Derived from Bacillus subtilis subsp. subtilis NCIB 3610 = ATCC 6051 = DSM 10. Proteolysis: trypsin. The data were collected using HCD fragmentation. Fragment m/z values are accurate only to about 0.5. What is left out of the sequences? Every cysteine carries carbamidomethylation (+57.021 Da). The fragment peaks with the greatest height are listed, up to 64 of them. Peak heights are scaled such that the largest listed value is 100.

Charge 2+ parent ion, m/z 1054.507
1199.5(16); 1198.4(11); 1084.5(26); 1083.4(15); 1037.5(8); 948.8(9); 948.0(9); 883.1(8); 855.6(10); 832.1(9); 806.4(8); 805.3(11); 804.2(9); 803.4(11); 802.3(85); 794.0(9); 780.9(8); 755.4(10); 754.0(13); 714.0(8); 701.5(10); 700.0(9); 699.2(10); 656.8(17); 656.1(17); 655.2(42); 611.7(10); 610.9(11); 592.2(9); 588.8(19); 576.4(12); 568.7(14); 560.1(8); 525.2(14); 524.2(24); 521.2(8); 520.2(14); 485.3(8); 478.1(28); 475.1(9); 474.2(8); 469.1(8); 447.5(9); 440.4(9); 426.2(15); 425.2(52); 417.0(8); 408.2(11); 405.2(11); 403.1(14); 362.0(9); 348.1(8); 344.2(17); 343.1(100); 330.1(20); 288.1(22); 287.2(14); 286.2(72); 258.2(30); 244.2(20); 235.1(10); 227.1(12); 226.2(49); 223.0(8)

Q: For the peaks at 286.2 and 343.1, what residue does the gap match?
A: A gap of 56.9 fits glycine (G), residue mass 57.0.

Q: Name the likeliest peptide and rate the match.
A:
1) VWGYPSYGDNNTVMVHIR | confident, 99%

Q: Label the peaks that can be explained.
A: {"y2": 288.1, "y3": 425.2, "y4": 524.2, "y5": 655.2, "y7": 855.6, "y9": 1083.4, "y10": 1198.4, "y14(2+)": 802.3, "b2": 286.2, "b3": 343.1, "y3-17": 408.2, "a2": 258.2, "a4": 478.1, "y3 iso1": 426.2, "y5 iso1": 656.1}

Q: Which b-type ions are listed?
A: b2 and b3.

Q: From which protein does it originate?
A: Transcriptional regulatory protein YvrH (yvrH, P94504), residues 185 to 202.

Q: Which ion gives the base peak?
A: The ion at m/z 343.1 is b3, corresponding to the first 3 residues (VWG), charge 1+.